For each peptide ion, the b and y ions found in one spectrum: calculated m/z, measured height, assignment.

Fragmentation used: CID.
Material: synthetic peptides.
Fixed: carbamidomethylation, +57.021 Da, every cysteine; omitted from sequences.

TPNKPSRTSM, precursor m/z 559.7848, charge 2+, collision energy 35
199.108 60 b2
313.151 30 b3
339.666 50 y6++
391.219 50 b7++
403.713 90 y7++
441.246 160 b4
441.743 30 b8++
460.735 260 y8++
485.259 60 b9++
494.239 120 y4
509.261 210 y9++
538.298 889 b5
581.271 30 y5
678.324 999 y6
806.419 150 y7
920.462 60 y8

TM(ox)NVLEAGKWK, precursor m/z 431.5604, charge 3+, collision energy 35
147.113 20 y1
167.100 40 y2++
249.090 110 b2
259.658 30 y4++
295.176 360 y5++
333.192 60 y2
359.698 80 y6++
363.133 50 b3
461.287 50 y3
462.202 290 b4
465.774 90 y8++
480.745 10 b9++
518.309 210 y4
522.795 999 y9++
573.784 70 b10++
575.286 120 b5
589.346 290 y5
596.313 410 y10++
704.328 80 b6
718.388 200 y6
831.472 70 y7
832.387 40 b8

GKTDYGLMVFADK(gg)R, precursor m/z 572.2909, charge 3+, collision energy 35
175.119 40 y1
186.124 60 b2
209.132 50 y2++
266.646 10 y3++
302.164 60 y4++
368.187 20 b7++
375.698 380 y5++
402.198 40 b4
417.257 509 y2
425.233 180 y6++
433.707 80 b8++
483.242 160 b9++
490.753 140 y7++
532.284 460 y3
547.295 80 y8++
556.776 130 b10++
565.262 20 b5
592.294 50 b11++
603.321 669 y4
622.283 30 b6
649.808 170 b12++
657.337 30 y10++
714.851 40 y11++
735.367 220 b7
750.389 999 y5
765.375 190 y12++
770.877 80 b13++
849.458 190 y6
866.408 390 b8
965.476 310 b9
980.498 30 y7
1112.544 20 b10
1298.609 30 b12

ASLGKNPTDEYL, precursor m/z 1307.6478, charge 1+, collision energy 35
457.277 50 b5
539.235 10 y4
571.320 320 b6
668.373 10 b7
737.335 250 y6
769.420 70 b8
851.378 260 y7
884.447 519 b9
979.473 110 y8
1013.490 659 b10
1036.495 280 y9
1149.579 190 y10
1176.553 999 b11
1236.611 20 y11

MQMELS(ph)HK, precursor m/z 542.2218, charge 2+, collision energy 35
260.106 669 b2
282.631 10 y4++
284.172 100 y2
347.152 10 y5++
391.147 180 b3
412.672 90 y6++
451.170 230 y3
469.169 130 b7++
476.702 300 y7++
520.189 559 b4
564.254 100 y4
633.273 170 b5
693.297 140 y5
800.272 30 b6
824.337 999 y6
937.331 80 b7
952.396 20 y7

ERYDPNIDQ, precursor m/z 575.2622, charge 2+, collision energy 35
262.103 589 y2
286.151 30 b2
375.187 50 y3
444.714 60 b7++
449.214 40 b3
489.230 20 y4
502.228 130 b8++
510.741 50 y8++
564.241 240 b4
586.283 220 y5
661.294 20 b5
701.310 30 y6
775.337 110 b6
864.373 30 y7
888.421 999 b7
1003.448 410 b8
1020.474 10 y8

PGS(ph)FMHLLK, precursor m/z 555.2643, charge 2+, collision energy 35
260.197 20 y2
322.080 10 b3
373.281 20 y3
425.669 20 b7++
478.227 20 y7++
506.738 999 y8++
510.340 40 y4
641.380 20 y5
737.248 10 b6
788.449 30 y6
850.332 10 b7
963.416 30 b8

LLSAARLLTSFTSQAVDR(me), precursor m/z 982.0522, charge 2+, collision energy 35
304.162 20 y2
385.245 20 b4
403.230 20 y3
456.282 50 b5
474.267 60 y4
513.819 10 b10++
587.353 30 b11++
602.326 30 y5
612.383 230 b6
619.822 40 y11++
637.877 20 b12++
676.364 20 y12++
681.393 50 b13++
689.358 80 y6
725.467 100 b7
745.422 50 b14++
754.415 60 y13++
780.941 120 b15++
789.934 40 y14++
790.405 140 y7
825.452 60 y15++
830.475 40 b16++
838.551 370 b8
868.968 40 y16++
887.989 20 b17++
925.510 100 y17++
937.474 280 y8
939.599 260 b9
1024.506 330 y9
1026.631 150 b10
1125.553 460 y10
1173.699 150 b11
1238.638 350 y11
1274.747 100 b12
1351.722 390 y12
1361.779 80 b13
1489.837 130 b14
1560.874 60 b15
1659.943 70 b16
1774.970 999 b17

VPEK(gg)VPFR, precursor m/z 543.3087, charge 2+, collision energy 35
197.128 10 b2
326.171 10 b3
419.240 170 y3
445.248 20 y6++
493.775 999 y7++
518.309 70 y4
568.309 50 b4
667.377 100 b5
760.446 60 y5
889.489 70 y6
911.499 10 b7
986.542 20 y7

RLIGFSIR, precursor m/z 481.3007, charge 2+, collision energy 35
175.119 666 y1
270.192 83 b2
288.203 83 y2
337.703 42 b6++
375.235 42 y3
383.277 541 b3
440.298 83 b4
579.325 291 y5
587.366 291 b5
674.398 666 b6
692.409 583 y6
787.482 999 b7
805.493 874 y7